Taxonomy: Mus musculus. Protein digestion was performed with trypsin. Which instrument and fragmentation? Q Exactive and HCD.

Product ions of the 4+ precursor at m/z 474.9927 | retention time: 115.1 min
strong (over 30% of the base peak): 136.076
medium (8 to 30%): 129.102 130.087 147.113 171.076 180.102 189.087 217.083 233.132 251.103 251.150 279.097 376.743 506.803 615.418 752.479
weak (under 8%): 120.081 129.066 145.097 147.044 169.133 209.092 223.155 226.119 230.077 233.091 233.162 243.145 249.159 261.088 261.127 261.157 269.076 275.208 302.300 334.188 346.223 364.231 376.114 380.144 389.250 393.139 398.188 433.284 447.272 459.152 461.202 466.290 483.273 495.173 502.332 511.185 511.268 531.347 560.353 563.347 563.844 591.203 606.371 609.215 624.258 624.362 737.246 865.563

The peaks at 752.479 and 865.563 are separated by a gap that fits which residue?
The gap comes to 113.084. The residue that fits is leucine or isoleucine (L/I), residue mass 113.084.

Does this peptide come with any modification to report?
Yes. Present: oxidation on M8.

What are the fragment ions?
147.113,y1
275.208,y2
389.250,y3
502.332,y4
615.418,y5
752.479,y6
376.743,y6++
865.563,y7
433.284,y7++
506.803,y8++
563.347,y9++
217.083,b2
380.144,b3
495.173,b4
609.215,b5
129.102,y1-H2O
130.087,y1-NH3
531.347,y9-CH4SO++
591.203,b5-H2O
189.087,a2
223.155,internal IH-CO
230.077,internal DN
233.132,internal IM(ox)-CO
243.145,internal NK
251.103,internal DY-CO
251.150,internal IH
261.127,internal IM(ox)
279.097,internal DY
393.139,internal YDN
398.188,internal M(ox)IH
511.268,internal IM(ox)IH
136.076,Y immonium
563.844,y9++ isotope

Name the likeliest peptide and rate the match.
TDYDNYIM(ox)IHLINKK
How sure: 99%
Also possible: none found